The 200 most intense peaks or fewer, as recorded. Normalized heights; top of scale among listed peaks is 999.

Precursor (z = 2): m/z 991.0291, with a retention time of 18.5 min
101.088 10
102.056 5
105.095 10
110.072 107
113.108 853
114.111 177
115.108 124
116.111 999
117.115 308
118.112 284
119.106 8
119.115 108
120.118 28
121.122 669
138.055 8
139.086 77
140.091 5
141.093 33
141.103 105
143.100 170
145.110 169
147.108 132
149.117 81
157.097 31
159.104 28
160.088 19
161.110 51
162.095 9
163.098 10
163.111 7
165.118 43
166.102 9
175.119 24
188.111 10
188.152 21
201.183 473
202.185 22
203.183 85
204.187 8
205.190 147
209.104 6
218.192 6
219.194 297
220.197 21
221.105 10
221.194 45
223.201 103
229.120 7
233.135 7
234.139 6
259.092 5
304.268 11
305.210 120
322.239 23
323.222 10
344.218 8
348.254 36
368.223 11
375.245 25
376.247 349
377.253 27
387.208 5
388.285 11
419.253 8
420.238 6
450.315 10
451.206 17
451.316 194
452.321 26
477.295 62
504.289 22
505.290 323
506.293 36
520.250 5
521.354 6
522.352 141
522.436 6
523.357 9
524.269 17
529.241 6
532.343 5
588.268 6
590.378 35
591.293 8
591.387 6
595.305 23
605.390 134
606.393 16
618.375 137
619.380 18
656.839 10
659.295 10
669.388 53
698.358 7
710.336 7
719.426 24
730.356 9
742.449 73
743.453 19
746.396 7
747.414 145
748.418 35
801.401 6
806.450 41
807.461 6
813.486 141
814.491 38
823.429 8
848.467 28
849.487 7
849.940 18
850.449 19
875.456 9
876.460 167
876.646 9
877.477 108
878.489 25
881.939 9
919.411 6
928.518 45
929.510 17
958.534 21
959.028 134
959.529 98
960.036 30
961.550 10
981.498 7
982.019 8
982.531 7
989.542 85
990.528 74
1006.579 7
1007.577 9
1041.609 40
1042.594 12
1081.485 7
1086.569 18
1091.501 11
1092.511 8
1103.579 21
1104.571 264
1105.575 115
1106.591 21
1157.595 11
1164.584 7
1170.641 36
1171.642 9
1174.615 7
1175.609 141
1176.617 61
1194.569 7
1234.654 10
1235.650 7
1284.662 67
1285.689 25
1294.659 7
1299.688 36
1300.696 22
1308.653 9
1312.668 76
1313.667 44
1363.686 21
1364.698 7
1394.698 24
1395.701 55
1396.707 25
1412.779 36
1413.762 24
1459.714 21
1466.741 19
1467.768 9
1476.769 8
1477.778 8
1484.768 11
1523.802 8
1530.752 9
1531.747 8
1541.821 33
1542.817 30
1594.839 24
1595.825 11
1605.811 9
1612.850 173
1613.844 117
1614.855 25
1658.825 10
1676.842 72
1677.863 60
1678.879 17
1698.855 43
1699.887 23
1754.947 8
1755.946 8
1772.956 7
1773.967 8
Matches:
1. [iTRAQ8plex]-AELEELDAHM[Oxidation]AK[iTRAQ8plex] (almost certain, 99%)
PTMs: an iTRAQ 8-plex tag on the N-terminus, oxidation on M10 and an iTRAQ 8-plex tag on K12 | Formula: C71[13C]14H141N21[15N]2O28S | Mass error: -0.6 ppm | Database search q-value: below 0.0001 | Precursor neutral mass: 1980.044 Da
Interpreted peaks:
102.056 E immonium
110.072 H immonium
113.108 reporter
114.111 reporter
115.108 reporter
116.111 reporter
117.115 reporter
118.112 reporter
119.106 reporter
119.115 reporter
120.118 reporter
121.122 reporter
305.210 cleaved tag
348.254 a1
376.247 b1
377.253 b1+i
451.316 y1
452.321 y1+i
477.295 a2
505.290 b2
506.293 b2+i
522.352 y2
523.357 y2+i
590.378 a3
591.387 a3+i
605.390 y3-CH4SO
606.393 y3-CH4SO+i
618.375 b3
619.380 b3+i
656.839 b9²⁺
669.388 y3
719.426 a4
730.356 b10²⁺
742.449 y4-CH4SO
743.453 y4-CH4SO+i
747.414 b4
748.418 b4+i
806.450 y4
813.486 y5-CH4SO
814.491 y5-CH4SO+i
848.467 a5
876.460 b5
877.477 y5
928.518 y6-CH4SO
959.028 prec-CH4SO²⁺
959.529 prec-CH4SO²⁺+i
960.036 prec-CH4SO²⁺+2i
982.019 prec-H2O²⁺
1086.569 b7-H2O
1104.571 b7
1105.575 b7+i
1157.595 b8-H2O
1170.641 y8-CH4SO
1171.642 y8-CH4SO+i
1175.609 b8
1176.617 b8+i
1234.654 y8
1235.650 y8+i
1294.659 b9-H2O
1299.688 y9-CH4SO
1300.696 y9-CH4SO+i
1312.668 b9
1313.667 b9+i
1363.686 y9
1364.698 y9+i
1395.701 b10-CH4SO
1396.707 b10-CH4SO+i
1459.714 b10
1466.741 b11-CH4SO
1476.769 y10
1477.778 y10+i
1530.752 b11
1531.747 b11+i
1605.811 y11

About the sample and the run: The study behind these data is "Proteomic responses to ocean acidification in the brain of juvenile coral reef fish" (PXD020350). Source organism: Acanthochromis polyacanthus. The sample: material: whole brain; time: juvenile, 5 weeks old; extract: protein, tryptic peptides, SCX fractionated; mixed channels: control and elevated CO2 (short-term, long-term, inter-generational) for sensitive and tolerant parental phenotypes. Enzyme: trypsin. The peptides were measured on Q Exactive HF.